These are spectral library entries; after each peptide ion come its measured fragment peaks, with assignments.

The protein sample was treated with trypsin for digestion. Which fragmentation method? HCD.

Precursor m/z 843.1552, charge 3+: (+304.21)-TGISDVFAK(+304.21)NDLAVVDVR
-----
274.19 / 100 "y2",
718.48 / 48,
226.12 / 32,
339.20 / 23,
175.12 / 21 "y1",
230.17 / 18,
451.32 / 17,
778.43 / 17 "b5",
771.47 / 17 "y7",
1186.16 / 16,
508.34 / 16,
1162.52 / 14,
323.23 / 12,
305.21 / 12 "cleaved tag",
1275.60 / 11,
110.07 / 10,
1127.63 / 9 "b16++",
1183.65 / 9,
878.99 / 8 "b11++",
1373.58 / 8,
233.18 / 8,
1260.49 / 7,
1185.67 / 7,
877.50 / 7 "b6",
517.24 / 6,
576.37 / 6 "b3",
1247.60 / 6,
406.26 / 6 "b1",
971.05 / 6 "b13++",
438.27 / 6,
770.91 / 6,
115.09 / 6,
646.41 / 5,
120.08 / 5 "immonium F",
388.29 / 5,
581.76 / 5,
2205.13 / 5,
463.28 / 5 "b2",
802.91 / 5,
410.28 / 4,
621.43 / 4,
183.15 / 4,
548.37 / 4 "a3",
1024.56 / 4 "b7",
875.51 / 4 "y13++",
1000.54 / 4 "y9",
156.08 / 4,
826.48 / 4,
1033.47 / 4,
376.25 / 4,
1020.59 / 4 "b14++",
925.51 / 4,
418.30 / 4,
1095.60 / 4 "b8",
591.34 / 4,
717.48 / 4,
886.50 / 4 "y8",
359.74 / 4,
825.48 / 4,
2215.18 / 4,
564.40 / 4,
1112.62 / 3,
488.28 / 3 "y4",
764.46 / 3 "b9++"
-----
How sure: 99%

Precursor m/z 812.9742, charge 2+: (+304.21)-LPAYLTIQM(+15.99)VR
-----
1143.65 / 100 "y10-CH4SO",
418.30 / 88 "b1",
780.98 / 75 "parent-CH4SO++",
390.30 / 43 "a1",
1403.82 / 41,
1400.81 / 33,
1405.83 / 31,
305.21 / 28 "cleaved tag",
1207.65 / 16 "y10",
175.12 / 14 "y1",
157.17 / 14,
1399.81 / 13,
230.17 / 9,
157.16 / 9,
451.32 / 8,
749.45 / 8 "b4",
738.45 / 8,
156.17 / 8,
160.18 / 7,
159.18 / 7,
1467.82 / 7,
528.28 / 6,
586.39 / 6 "b3",
963.58 / 6 "b6",
1256.74 / 5,
1331.78 / 5,
332.16 / 5 "internal PAY",
1464.81 / 5,
1469.83 / 5,
975.57 / 5 "y8-CH4SO",
862.54 / 4 "b5",
304.23 / 4,
233.18 / 4,
136.08 / 4 "immonium Y",
169.10 / 4,
1046.61 / 4 "y9-CH4SO",
445.24 / 4 "internal PAYL",
699.41 / 4 "y6-CH4SO",
759.96 / 3,
473.29 / 3,
641.37 / 3,
546.29 / 3 "internal PAYLT",
120.08 / 3,
248.19 / 3,
274.19 / 3 "y2",
745.94 / 3,
721.45 / 3 "a4",
482.30 / 3,
159.10 / 3,
110.07 / 3,
1328.78 / 3,
1076.67 / 3 "b7",
417.30 / 3,
447.29 / 3,
1386.80 / 3,
1388.80 / 3,
1192.63 / 2,
161.18 / 2,
1126.63 / 2,
158.09 / 2 "y1-NH3",
1431.81 / 2,
141.10 / 2,
340.20 / 2,
805.46 / 2
-----
How sure: 99%

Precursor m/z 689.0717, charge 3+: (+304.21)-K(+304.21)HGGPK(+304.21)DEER
-----
954.54 / 100,
953.03 / 55,
433.20 / 40 "y3",
1750.95 / 34,
175.12 / 30 "y1",
304.16 / 25 "y2",
952.53 / 22,
1754.96 / 21,
230.17 / 19,
946.03 / 17,
1744.93 / 15,
618.37 / 15,
1328.69 / 14 "y9",
817.00 / 13 "b7++",
945.53 / 12,
683.40 / 12 "parent-NH3+++",
1191.63 / 11 "y8",
737.52 / 10 "b1",
918.52 / 10,
640.90 / 9,
968.54 / 8,
1778.94 / 7,
305.21 / 7 "cleaved tag",
1742.93 / 7,
944.02 / 7,
1733.93 / 7,
233.18 / 6,
881.52 / 6 "b8++",
624.85 / 6,
874.58 / 5 "b2",
548.23 / 5 "y4",
1134.61 / 5 "y7",
1732.92 / 5,
683.07 / 5 "parent-H2O+++",
1748.95 / 5,
881.00 / 5,
112.09 / 5 "immonium R-NH3",
924.52 / 4,
664.85 / 4 "y9++",
669.06 / 4,
656.85 / 4,
1678.91 / 4,
1475.88 / 4,
110.07 / 4 "immonium H",
1472.87 / 4,
1737.94 / 4,
1077.59 / 4 "y6",
106.06 / 4,
369.26 / 4 "b1++",
1782.95 / 3,
917.02 / 3,
596.32 / 3 "y8++",
437.79 / 3 "b2++",
1726.91 / 3,
580.39 / 3,
106.12 / 3,
1773.92 / 3,
967.53 / 3,
323.22 / 3,
388.29 / 3,
232.18 / 3,
876.99 / 3,
717.45 / 3,
106.17 / 3
-----
How sure: 99%